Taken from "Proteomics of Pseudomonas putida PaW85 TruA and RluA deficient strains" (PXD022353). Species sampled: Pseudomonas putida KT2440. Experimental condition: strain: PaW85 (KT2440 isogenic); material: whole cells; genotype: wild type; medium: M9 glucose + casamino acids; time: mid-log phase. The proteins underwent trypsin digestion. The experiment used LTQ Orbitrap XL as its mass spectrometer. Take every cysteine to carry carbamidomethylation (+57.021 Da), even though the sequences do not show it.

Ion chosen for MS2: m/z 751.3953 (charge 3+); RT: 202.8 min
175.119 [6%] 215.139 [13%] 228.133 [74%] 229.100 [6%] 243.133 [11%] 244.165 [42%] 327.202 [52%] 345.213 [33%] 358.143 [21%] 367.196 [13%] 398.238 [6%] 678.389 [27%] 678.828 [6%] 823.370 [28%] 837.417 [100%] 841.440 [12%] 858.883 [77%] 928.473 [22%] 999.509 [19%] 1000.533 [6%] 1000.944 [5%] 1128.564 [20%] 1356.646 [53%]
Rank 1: LNVAPSISLPMEASYGYITPK picked at isotope +1
Assignment confidence: probable
Mods: none; Formula: C103H163N23O31S; Bonds covered: 11 of 20; Observed mass: 2251.164 Da (M+1 peak); Stretches of unproven order: L1-N2, P5-L9, P10-M11, G16-I18, P20-K21
Fragment ions: 228.133 [b(2)] | 1356.646 [y(12)] | 327.202 [b(3)] | 244.165 [y(2)] | 345.213 [y(3)] | 678.389 [y(6)] | 928.473 [y(8)] | 358.143 [int PME] | 1128.564 [y(10)] | 999.509 [y(9)] | 215.139 [int IT] | 841.440 [y(7)] | 398.238 [b(4)] | 678.828 [y(12)^2+] | 229.100 [int PM]